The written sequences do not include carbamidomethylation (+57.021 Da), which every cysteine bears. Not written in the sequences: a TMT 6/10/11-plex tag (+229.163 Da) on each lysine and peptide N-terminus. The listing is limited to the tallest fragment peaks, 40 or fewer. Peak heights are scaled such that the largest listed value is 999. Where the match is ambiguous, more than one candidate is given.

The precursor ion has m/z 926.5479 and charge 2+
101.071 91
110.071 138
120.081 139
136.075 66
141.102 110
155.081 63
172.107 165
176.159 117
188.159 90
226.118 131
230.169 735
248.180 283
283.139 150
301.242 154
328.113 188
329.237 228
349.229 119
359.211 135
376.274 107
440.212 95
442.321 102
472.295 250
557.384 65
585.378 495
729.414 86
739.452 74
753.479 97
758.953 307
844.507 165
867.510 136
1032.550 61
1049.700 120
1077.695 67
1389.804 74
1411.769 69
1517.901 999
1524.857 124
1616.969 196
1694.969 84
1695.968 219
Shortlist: {"VLTARPPIPQVDVAF": 0.55}
Neutral mass: 1851.081 Da
Ion assignments: 101.071 -> immonium Q; 120.081 -> immonium F; 230.169 -> whole tag; 301.242 -> a1+; 329.237 -> b1+; 442.321 -> b2+; 753.479 -> b5-NH3+; 758.953 -> b12++; 1049.700 -> a8+; 1077.695 -> b8+

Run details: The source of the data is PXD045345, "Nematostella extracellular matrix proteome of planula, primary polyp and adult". The sample is from Nematostella vectensis. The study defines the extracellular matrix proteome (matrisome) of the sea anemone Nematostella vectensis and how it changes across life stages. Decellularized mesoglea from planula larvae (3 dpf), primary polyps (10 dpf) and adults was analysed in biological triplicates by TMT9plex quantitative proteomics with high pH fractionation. The sample: material: decellularized mesoglea (extracellular matrix). Proteins were digested with trypsin. The instrument was Q Exactive.